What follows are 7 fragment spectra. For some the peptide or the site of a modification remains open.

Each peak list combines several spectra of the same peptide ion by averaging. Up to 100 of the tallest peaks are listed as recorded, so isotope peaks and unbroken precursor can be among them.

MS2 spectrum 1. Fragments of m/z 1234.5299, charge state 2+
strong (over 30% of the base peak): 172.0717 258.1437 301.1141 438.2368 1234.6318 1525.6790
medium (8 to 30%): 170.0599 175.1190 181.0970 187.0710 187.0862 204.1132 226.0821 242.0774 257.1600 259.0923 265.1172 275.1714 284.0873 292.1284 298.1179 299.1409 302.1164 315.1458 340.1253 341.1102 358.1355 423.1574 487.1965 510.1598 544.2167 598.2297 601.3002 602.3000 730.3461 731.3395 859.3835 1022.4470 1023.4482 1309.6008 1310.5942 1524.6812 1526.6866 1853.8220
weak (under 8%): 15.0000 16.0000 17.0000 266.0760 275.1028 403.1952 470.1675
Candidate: NGEWQN(deam)DVGSASSIYEEYYQK
Probability: 99%
Also possible: none in contention
Peak annotations:
301.1141 b3
172.0717 b2
258.1437 y2-NH3
438.2368 y3
315.1458 internal WQ
601.3002 y4
1023.4482 y7 isotope
1022.4470 y7
730.3461 y5
257.1600 y2-H2O
275.1714 y2
284.0873 b3-NH3
859.3835 y6
1524.6812 y13
292.1284 internal YQ
487.1965 b4
1310.5942 y10 isotope
602.3000 y4 isotope
1853.8220 y16
302.1164 b3 isotope
731.3395 y5 isotope
1309.6008 y10
259.0923 internal EE
187.0710 internal GE
598.2297 b5-NH3
470.1675 b4-NH3

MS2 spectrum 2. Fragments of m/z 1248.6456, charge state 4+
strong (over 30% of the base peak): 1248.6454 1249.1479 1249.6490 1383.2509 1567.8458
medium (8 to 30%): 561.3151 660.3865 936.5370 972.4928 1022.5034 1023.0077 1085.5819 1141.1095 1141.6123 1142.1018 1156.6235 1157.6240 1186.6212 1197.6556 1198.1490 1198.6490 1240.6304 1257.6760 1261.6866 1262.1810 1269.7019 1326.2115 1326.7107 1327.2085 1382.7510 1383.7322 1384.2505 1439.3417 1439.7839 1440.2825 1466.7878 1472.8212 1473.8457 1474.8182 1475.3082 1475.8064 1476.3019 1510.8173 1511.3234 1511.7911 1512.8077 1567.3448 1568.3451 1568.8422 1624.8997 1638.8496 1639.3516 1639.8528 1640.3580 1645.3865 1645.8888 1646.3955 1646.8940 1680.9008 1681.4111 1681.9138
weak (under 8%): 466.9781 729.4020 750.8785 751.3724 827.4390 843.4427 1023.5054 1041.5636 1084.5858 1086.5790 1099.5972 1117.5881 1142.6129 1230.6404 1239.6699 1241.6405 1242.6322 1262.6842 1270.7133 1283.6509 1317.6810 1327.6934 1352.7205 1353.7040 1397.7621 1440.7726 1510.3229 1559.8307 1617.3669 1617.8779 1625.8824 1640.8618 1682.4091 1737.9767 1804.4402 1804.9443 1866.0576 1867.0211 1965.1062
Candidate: MNLEKINELTAQDMAGVNAAILEQLNSDVQLINQLGYYIVSGGGKR
Probability: 99%
Also possible: none in contention
Peak annotations:
1248.6454 precursor++++
1383.2509 y25++ isotope
1567.8458 y29++ isotope
1645.8888 y31++ isotope
1382.7510 y25++
1383.7322 y39+++
1511.7911 y14
1326.7107 y24++ isotope
1475.3082 y27++ isotope
1568.3451 y29++ 2nd isotope
1646.3955 y31++ 2nd isotope
1141.6123 y21++ isotope
1474.8182 y27++
1567.3448 y29++
1156.6235 y11
1326.2115 y24++
1475.8064 y27++ 2nd isotope
1645.3865 y31++
1327.2085 y24++ 2nd isotope
561.3151 y6
1510.8173 y28++ isotope
1681.4111 y32++ isotope
1568.8422 y29++ 3rd isotope
1512.8077 y14 isotope
1681.9138 y32++ 2nd isotope
1085.5819 b9
1261.6866 y23++
1141.1095 y21++
1198.6490 y22++ 2nd isotope
1157.6240 y11 isotope
660.3865 y7
1262.1810 y23++ isotope
1646.8940 y31++ 3rd isotope
1240.6304 b11-NH3
1022.5034 b19++
1198.1490 y22++ isotope
1511.3234 y28++ 2nd isotope
1186.6212 b10
1269.7019 y12
1257.6760 b11
972.4928 b8
1197.6556 y22++
1624.8997 y15
936.5370 y9
1476.3019 y27++ 3rd isotope
1023.0077 b19++ isotope
1680.9008 y32++
1142.1018 y21++ 2nd isotope
729.4020 b6
751.3724 b13++ isotope
1866.0576 y17
1625.8824 y15 isotope
750.8785 b13++
1510.3229 y28++
1327.6934 y24++ 3rd isotope
1262.6842 y23++ 2nd isotope
1241.6405 b11-NH3 isotope
1142.6129 y21++ 3rd isotope
1086.5790 b9 isotope
1239.6699 b11-H2O
1023.5054 b19++ 2nd isotope
1270.7133 y12 isotope
1099.5972 y10
843.4427 b7
1682.4091 y32++ 3rd isotope
1737.9767 y16
1242.6322 b11-NH3 2nd isotope
1965.1062 y18
1397.7621 y13
1317.6810 y24-NH3++

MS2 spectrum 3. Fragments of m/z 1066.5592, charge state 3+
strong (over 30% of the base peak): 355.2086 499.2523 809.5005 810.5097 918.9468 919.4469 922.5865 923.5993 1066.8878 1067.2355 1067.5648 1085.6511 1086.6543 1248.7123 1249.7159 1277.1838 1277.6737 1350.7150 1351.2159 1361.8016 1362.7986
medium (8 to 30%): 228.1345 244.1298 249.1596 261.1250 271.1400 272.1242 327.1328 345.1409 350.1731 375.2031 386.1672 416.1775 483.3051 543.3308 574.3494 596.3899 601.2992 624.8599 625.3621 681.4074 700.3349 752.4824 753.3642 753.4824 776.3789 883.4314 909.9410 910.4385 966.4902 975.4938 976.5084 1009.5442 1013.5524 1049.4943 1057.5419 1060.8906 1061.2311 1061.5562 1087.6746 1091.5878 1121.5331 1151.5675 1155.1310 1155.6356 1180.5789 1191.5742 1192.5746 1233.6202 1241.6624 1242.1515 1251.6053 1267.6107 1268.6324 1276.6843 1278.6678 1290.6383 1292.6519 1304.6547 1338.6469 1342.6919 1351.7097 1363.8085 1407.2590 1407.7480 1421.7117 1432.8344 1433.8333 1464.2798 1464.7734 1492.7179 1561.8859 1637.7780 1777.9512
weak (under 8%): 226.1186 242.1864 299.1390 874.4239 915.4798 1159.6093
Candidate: N(deam)GVNLFAGDKYAGLSEQALYYIGGVIKHAK
Probability: 60%
Also possible: NGVN(deam)LFAGDKYAGLSEQALYYIGGVIKHAK (35%)
Same sequence; the site is what is uncertain.
Peak annotations for the leading candidate:
809.5005 y8
1248.7123 y11
1085.6511 y10
1249.7159 y11 isotope
922.5865 y9
1086.6543 y10 isotope
919.4469 b18++ isotope
810.5097 y8 isotope
355.2086 y3
499.2523 b5
1277.1838 y24++ isotope
918.9468 b18++
1361.8016 y12
1362.7986 y12 isotope
923.5993 y9 isotope
1277.6737 y24++ 2nd isotope
386.1672 b4
271.1400 internal GVN
1433.8333 y13 isotope
483.3051 y4
1432.8344 y13
1421.7117 b14
272.1242 b3
752.4824 y7
1087.6746 y10 2nd isotope
1155.6356 y21++ isotope
1276.6843 y24++
596.3899 y5
228.1345 internal NL
883.4314 b17++
1251.6053 b12
625.3621 y11++ isotope
1363.8085 y12 2nd isotope
910.4385 b18-H2O++ isotope
345.1409 internal SEQ
909.9410 b18-H2O++
1061.5562 precursor-NH3+++ 2nd isotope
681.4074 y12++
1180.5789 b11
244.1298 a3
624.8599 y11++
543.3308 y10++
975.4938 b19++
753.4824 y7 isotope
416.1775 internal SEQA
1292.6519 b25-H2O++
1637.7780 b16
700.3349 b7-NH3
1061.2311 precursor-NH3+++ isotope
1155.1310 y21++
1060.8906 precursor-NH3+++
966.4902 b19-H2O++
375.2031 internal NLF
327.1328 internal YY
874.4239 b17-H2O++
299.1390 internal YY-CO
242.1864 internal IK

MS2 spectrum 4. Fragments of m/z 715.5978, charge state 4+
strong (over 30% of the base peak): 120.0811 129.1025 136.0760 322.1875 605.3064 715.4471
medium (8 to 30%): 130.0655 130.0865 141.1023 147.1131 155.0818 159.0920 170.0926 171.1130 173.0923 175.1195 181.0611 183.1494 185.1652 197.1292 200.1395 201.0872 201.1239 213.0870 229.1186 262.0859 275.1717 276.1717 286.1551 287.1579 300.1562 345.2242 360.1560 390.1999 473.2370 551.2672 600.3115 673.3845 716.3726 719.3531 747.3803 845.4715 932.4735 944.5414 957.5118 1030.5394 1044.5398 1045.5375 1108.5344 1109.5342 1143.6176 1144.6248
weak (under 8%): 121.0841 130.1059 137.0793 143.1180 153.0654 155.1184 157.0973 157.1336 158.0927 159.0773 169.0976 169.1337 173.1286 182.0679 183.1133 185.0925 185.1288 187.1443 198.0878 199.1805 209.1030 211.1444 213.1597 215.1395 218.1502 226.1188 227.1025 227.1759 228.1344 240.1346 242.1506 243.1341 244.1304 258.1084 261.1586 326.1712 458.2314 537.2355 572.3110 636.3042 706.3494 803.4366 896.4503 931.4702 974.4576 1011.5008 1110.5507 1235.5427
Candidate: NM(ox)FIRPSDEELAGFKPDFIVM(ox)N(deam)GAK
Probability: 90%
Also possible: none in contention
Peak annotations:
129.1025 y1-H2O
120.0811 imm(F)
201.1239 y2-NH3
147.1131 y1
1108.5344 y10
1044.5398 y10-CH4SO
262.0859 b2
275.1717 y3
719.3531 internal PDFIVM(ox)
130.0865 y1-NH3
473.2370 y5-CH4SO
1109.5342 y10 isotope
390.1999 y4
1045.5375 y10-CH4SO isotope
200.1395 y2-H2O
747.3803 y14-H2O++
360.1560 internal PDF
198.0878 b2-CH4SO
636.3042 y6
572.3110 y6-CH4SO
537.2355 y5
218.1502 y2
121.0841 imm(F) isotope
242.1506 internal LAG
130.1059 y1-H2O isotope
896.4503 y8
1235.5427 b10
1110.5507 y10 2nd isotope

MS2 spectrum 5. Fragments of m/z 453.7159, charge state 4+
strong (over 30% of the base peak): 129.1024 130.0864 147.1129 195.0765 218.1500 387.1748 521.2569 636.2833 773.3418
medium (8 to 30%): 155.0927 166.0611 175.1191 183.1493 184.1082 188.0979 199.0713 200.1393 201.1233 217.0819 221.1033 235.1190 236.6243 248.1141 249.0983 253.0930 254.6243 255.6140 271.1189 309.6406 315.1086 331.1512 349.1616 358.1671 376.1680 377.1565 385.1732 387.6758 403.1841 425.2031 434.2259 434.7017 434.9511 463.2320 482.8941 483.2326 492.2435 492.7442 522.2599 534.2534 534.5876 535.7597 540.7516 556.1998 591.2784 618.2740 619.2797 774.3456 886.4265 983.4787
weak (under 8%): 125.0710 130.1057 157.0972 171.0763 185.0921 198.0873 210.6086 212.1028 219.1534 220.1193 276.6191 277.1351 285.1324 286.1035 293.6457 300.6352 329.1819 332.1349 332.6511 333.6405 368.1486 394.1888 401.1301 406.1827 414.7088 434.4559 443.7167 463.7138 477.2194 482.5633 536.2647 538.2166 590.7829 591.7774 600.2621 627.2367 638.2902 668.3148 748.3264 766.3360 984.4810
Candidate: NPHQHQSPLHDSSEAK
Probability: 99%
Also possible: none in contention
Peak annotations:
129.1024 y1-H2O
218.1500 y2
636.2833 y6
147.1129 y1
130.0864 y1-NH3
195.0765 b2-NH3
521.2569 y5
773.3418 y7
387.1748 y7++
235.1190 internal PH
492.2435 y9++
535.7597 y10++
253.0930 internal HD
534.2534 y14+++
591.2784 y11-NH3++
349.1616 b3
200.1393 y2-H2O
983.4787 y9
331.1512 b3-H2O
434.2259 y4
309.6406 y6-H2O++
618.2740 y6-H2O
387.6758 y7++ isotope
774.3456 y7 isotope
425.2031 y15++++
492.7442 y9++ isotope
534.5876 y14+++ isotope
248.1141 b6+++
619.2797 y6-H2O isotope
184.1082 a2
403.1841 internal HQH
201.1233 y2-NH3
522.2599 y5 isotope
199.0713 internal SE-H2O
886.4265 y8
463.2320 internal PLHD
217.0819 internal SE
668.3148 y12++
536.2647 y10++ isotope
329.1819 y3-H2O
406.1827 b7-H2O++
219.1534 y2 isotope
443.7167 y8++
185.0921 internal SP
590.7829 y11-H2O++
394.1888 internal QHQ
332.1349 b3-NH3
984.4810 y9 isotope
591.7774 y11-NH3++ isotope
463.7138 b8++
477.2194 b4
157.0972 internal SP-CO
212.1028 b2
130.1057 y1-H2O isotope

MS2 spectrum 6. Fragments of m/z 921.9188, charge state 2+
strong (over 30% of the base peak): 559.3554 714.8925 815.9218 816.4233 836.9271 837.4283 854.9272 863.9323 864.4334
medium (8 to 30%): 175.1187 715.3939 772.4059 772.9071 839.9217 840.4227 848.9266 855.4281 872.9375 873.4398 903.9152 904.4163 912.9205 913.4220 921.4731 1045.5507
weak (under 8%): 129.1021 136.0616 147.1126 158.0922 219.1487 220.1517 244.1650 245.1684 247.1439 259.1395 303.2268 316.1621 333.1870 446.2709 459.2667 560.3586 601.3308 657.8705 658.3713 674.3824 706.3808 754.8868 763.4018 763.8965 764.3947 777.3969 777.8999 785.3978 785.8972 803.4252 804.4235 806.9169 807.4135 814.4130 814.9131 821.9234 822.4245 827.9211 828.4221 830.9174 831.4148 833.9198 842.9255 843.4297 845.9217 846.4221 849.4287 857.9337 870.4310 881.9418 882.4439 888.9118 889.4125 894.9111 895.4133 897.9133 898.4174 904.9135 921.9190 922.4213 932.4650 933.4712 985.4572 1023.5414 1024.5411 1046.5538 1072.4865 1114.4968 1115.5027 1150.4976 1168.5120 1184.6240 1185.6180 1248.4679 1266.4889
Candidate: MS(ph)N(deam)N(deam)IRIEEDLLGTR
Probability: 99%
Also possible: none in contention
Peak annotations:
559.3554 y5
912.9205 precursor-H2O++
913.4220 precursor-H2O++ isotope
175.1187 y1
1045.5507 y9
932.4650 y8
674.3824 y6
803.4252 y7
560.3586 y5 isotope
921.9190 precursor++
1184.6240 y10-NH3
922.4213 precursor++ isotope
316.1621 y3-NH3
333.1870 y3
657.8705 y11++
763.8965 y13-H2O++
446.2709 y4
1046.5538 y9 isotope
601.3308 y10++
706.3808 y12-H2O++
658.3713 y11++ isotope
158.0922 y1-NH3
764.3947 y13-H2O++ isotope
804.4235 y7 isotope
259.1395 y2-NH3
933.4712 y8 isotope
1185.6180 y10-NH3 isotope

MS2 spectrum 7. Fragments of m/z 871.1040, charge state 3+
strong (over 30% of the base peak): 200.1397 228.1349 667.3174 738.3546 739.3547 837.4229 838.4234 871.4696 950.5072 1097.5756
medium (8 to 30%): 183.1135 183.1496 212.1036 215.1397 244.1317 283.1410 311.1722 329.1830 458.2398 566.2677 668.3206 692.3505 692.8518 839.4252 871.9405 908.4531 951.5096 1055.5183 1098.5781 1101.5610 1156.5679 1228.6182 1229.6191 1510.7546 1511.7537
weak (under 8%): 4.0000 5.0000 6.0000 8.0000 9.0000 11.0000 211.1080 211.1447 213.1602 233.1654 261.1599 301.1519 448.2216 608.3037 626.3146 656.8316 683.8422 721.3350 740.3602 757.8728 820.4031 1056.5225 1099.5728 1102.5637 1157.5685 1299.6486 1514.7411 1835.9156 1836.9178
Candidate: NLTFN(deam)GKPIDPNAMFLVATNNYR
Probability: 99%
Also possible: none in contention
Peak annotations:
738.3546 y6
837.4229 y7
200.1397 a2
950.5072 y8
667.3174 y5
228.1349 b2
1097.5756 y9
838.4234 y7 isotope
739.3547 y6 isotope
1098.5781 y9 isotope
951.5096 y8 isotope
311.1722 b3-H2O
329.1830 b3
692.3505 b13++
283.1410 internal PNA
215.1397 internal LT
1228.6182 y10
566.2677 y4
1510.7546 y13
183.1496 internal PI-CO
668.3206 y5 isotope
1511.7537 y13 isotope
1101.5610 b10
212.1036 internal PN
692.8518 b13++ isotope
458.2398 b4-H2O
1229.6191 y10 isotope
839.4252 y7 2nd isotope
211.1447 internal PI
740.3602 y6 2nd isotope
1102.5637 b10 isotope
1099.5728 y9 2nd isotope
721.3350 y6-NH3
683.8422 b13-NH3++
820.4031 y7-NH3
233.1654 internal FL-CO
261.1599 internal FL
211.1080 b2-NH3
1514.7411 b14
301.1519 internal N(deam)GK
608.3037 internal PIDPNA
1835.9156 y16
1299.6486 y11
1836.9178 y16 isotope
757.8728 b14++
448.2216 internal FN(deam)GK
213.1602 internal LV
656.8316 b12++

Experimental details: Source species: Escherichia coli. MS/MS fragmentation: HCD.